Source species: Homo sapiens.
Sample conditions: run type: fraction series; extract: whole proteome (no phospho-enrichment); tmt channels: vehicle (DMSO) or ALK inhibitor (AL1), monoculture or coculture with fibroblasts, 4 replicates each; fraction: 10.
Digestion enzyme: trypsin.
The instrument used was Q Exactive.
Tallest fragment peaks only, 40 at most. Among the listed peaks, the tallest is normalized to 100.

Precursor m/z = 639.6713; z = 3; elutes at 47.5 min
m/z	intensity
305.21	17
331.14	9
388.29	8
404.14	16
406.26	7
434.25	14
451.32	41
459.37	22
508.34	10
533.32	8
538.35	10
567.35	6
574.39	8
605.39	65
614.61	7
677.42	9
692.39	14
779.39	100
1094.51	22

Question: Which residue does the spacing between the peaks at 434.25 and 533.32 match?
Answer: The residue mass of valine (V) is 99.07, which matches the gap of 99.07.

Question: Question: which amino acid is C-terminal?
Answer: Lysine (K).

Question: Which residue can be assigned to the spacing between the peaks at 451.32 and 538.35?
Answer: The difference is 87.03, which corresponds to serine (S), residue mass 87.03.

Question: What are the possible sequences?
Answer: (tmtpro)-EVMDWEERSK(tmtpro) (prob. 99%)

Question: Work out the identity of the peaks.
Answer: cleaved tag 305.21 | a1 406.26 | b1 434.25 | y1 451.32 | b2 533.32 | y2 538.35 | y3-NH3 677.42 | b4 779.39 | b6 1094.51

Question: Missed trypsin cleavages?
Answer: missed=1; after R8.

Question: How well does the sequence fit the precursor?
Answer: The m/z should be 639.6726 in theory, so the error is -2.0 ppm.

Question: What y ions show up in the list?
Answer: y1 and y2.